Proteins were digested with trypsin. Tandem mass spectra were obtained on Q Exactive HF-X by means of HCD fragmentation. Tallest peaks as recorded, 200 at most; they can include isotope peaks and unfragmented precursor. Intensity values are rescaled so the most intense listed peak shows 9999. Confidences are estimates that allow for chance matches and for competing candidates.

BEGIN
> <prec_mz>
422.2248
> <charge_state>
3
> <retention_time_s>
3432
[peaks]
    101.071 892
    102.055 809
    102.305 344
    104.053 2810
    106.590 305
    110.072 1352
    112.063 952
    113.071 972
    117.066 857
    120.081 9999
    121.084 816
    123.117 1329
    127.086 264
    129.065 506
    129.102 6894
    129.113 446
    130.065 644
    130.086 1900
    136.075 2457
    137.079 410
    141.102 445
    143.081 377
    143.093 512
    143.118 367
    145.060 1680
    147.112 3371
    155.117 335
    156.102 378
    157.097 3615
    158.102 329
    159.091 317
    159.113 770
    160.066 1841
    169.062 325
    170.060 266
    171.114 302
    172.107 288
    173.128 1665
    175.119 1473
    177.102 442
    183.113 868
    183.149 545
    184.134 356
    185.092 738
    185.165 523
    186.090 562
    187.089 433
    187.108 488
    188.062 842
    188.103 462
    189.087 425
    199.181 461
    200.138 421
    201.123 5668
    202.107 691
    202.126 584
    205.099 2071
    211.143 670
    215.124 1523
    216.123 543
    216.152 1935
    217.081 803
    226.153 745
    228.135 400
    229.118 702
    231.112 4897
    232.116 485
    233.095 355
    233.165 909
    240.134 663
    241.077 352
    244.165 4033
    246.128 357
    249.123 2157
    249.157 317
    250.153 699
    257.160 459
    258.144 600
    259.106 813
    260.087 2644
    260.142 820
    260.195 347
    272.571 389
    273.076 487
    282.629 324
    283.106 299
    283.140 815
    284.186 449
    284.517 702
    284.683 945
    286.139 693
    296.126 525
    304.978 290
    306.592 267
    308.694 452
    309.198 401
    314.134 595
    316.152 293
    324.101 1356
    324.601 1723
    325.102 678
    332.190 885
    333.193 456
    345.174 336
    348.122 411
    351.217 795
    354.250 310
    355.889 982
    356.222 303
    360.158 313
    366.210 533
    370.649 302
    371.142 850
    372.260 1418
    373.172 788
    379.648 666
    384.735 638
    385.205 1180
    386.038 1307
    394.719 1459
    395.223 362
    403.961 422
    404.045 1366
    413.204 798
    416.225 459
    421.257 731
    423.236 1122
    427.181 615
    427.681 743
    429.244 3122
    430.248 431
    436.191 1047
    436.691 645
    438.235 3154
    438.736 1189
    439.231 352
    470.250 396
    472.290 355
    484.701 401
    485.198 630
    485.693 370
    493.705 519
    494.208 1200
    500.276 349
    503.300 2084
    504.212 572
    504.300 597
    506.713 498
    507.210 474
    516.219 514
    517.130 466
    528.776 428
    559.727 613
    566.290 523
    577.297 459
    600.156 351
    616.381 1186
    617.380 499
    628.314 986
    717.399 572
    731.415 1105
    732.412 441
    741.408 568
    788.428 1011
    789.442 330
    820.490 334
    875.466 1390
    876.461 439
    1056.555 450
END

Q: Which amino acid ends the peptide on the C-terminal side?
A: K = lysine.

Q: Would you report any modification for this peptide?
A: Modifications to report: none.

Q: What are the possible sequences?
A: EFLSGDLMKPK 0.99

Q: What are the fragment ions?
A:
mz,ion
147.112,y1
244.165,y2
372.260,y3
503.300,y4
616.381,y5
308.694,y5²⁺
731.415,y6
366.210,y6²⁺
788.428,y7
394.719,y7²⁺
875.466,y8
438.235,y8²⁺
129.102,y1-H2O
130.086,y1-NH3
226.153,y2-H2O
354.250,y3-H2O
259.106,b2-H2O
102.055,a1
249.123,a2
416.225,p-H2O³⁺
240.134,internal LSG-H2O
258.144,internal LSG
260.087,internal SGD
286.139,internal GDL
360.158,internal DLM
373.172,internal LSGD
104.053,imm. M
120.081,imm. F
121.084,imm. F iso1
395.223,y7²⁺ iso1
438.736,y8²⁺ iso1
504.300,y4 iso1
617.380,y5 iso1
732.412,y6 iso1

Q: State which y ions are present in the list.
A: y1, y2, y3, y4, y5, y6, y7 and y8.